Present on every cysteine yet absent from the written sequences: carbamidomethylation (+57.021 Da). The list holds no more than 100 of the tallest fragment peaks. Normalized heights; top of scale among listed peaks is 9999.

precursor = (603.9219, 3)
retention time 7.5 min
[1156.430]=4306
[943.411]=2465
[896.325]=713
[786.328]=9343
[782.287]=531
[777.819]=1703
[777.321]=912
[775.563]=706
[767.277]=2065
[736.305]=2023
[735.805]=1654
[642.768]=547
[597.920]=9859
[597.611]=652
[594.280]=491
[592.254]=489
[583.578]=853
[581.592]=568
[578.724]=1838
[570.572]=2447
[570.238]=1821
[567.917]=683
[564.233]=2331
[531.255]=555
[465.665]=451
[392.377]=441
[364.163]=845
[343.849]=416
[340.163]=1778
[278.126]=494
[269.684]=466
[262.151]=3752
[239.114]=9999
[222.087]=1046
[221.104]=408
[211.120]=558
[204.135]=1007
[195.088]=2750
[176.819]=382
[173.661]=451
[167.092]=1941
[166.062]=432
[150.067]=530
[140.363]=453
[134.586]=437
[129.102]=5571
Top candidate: no reliable match

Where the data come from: Sample from Homo sapiens. Recorded for this sample: strain: U2OS; treatment: hydroxyurea; time: 24 h; extract: His10-SUMO-2 conjugate purification (denaturing). Cleaved with trypsin. Frag. method: HCD.